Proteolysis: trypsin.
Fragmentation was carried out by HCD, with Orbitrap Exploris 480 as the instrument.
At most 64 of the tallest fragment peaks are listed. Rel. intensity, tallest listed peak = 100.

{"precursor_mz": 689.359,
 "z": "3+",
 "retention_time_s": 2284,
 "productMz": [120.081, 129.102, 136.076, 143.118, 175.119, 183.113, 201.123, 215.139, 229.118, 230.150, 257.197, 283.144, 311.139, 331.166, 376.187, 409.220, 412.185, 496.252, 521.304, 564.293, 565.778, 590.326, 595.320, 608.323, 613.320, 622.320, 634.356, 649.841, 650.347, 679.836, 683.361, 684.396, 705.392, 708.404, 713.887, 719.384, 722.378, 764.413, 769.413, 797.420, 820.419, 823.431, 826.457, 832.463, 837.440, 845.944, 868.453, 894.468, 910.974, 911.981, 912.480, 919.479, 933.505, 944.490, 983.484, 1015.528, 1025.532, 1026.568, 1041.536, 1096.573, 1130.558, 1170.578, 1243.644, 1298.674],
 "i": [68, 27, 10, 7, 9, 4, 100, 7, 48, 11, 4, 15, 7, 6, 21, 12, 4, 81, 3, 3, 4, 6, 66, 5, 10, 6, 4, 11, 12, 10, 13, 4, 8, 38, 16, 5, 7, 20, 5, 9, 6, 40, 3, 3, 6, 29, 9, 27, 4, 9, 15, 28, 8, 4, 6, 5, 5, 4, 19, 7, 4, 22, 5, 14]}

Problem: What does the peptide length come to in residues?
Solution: Peptide length = 17 residues.

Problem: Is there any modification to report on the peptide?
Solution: No.

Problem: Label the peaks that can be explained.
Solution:
y1+ 175.12
y3+ 409.22
y4+ 496.25
y5+ 595.32
y6+ 708.40
y7+ 823.43
y8+ 894.47
y9+ 1041.54
y10+ 1170.58
y11+ 1298.67
y11++ 649.84
y12++ 713.89
y13++ 764.41
y14++ 845.94
y15++ 919.48
b2+ 229.12
b3+ 376.19
b8+ 1025.53
b10+ 1243.64
b10++ 622.32
b11++ 679.84
b10-H2O++ 613.32
b14-H2O++ 820.42
a2+ 201.12
p-H2O+++ 683.36
internal-TK 230.15
internal-KK 257.20
internal-FY-CO 283.14
internal-FY 311.14
internal-FYT 412.19
immonium F 120.08
immonium Y 136.08
y11++ M+1 650.35

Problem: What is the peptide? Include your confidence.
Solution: {"DLFYTKKEFADLVSYAR": "99%"}